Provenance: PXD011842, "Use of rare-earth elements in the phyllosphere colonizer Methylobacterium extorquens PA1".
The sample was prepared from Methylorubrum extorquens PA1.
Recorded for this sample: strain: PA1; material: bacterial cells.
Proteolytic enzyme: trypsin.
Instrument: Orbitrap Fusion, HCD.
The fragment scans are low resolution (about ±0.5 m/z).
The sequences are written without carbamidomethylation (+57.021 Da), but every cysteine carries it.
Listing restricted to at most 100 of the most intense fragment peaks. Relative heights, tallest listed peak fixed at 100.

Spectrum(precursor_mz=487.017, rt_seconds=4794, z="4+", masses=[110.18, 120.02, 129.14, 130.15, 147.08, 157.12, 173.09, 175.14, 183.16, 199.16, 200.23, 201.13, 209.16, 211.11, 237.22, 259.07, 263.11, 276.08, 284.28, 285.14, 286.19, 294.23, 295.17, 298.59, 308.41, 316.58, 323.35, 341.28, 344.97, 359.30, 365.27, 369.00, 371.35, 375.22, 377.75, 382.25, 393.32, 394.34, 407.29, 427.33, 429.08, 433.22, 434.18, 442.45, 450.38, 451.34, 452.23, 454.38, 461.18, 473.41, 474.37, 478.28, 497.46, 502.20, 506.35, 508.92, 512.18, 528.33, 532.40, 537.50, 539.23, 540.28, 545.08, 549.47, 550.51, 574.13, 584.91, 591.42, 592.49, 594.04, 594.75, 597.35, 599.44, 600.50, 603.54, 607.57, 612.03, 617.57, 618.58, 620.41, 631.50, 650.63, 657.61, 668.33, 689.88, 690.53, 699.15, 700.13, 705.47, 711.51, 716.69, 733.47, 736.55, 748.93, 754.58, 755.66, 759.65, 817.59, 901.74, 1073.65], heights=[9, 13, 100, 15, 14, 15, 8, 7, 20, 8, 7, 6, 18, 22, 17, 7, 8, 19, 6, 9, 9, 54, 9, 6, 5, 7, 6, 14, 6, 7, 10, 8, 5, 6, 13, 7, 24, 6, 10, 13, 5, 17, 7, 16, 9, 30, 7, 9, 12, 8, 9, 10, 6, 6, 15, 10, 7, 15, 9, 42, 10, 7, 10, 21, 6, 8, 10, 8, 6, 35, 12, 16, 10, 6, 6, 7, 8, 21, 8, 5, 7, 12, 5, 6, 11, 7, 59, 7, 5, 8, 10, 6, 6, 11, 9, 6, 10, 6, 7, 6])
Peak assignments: y1 (147.08) | y2 (284.28) | y3 (341.28) | y4 (454.38) | y5 (617.57) | y6 (754.58) | y6 2+ (377.75) | y7 2+ (451.34) | y8 2+ (508.92) | y9 (1073.65) | y9 2+ (537.50) | y10 2+ (594.04) | y11 2+ (650.63) | y12 2+ (699.15) | y16 3+ (597.35) | b1 (157.12) | b4 (450.38) | b5 (549.47) | b7 (759.65) | y5-H2O (599.44) | y6-H2O (736.55) | a1 or y1-H2O (129.14) | imm. H (110.18) | imm. F (120.02) | b5 isotope (550.51) | y5 isotope (618.58)
Peptide candidates:
#1 [Carbamyl]-IGVHVPLIGDFHYIGHK 0.80
Measured neutral mass: 1944.039 Da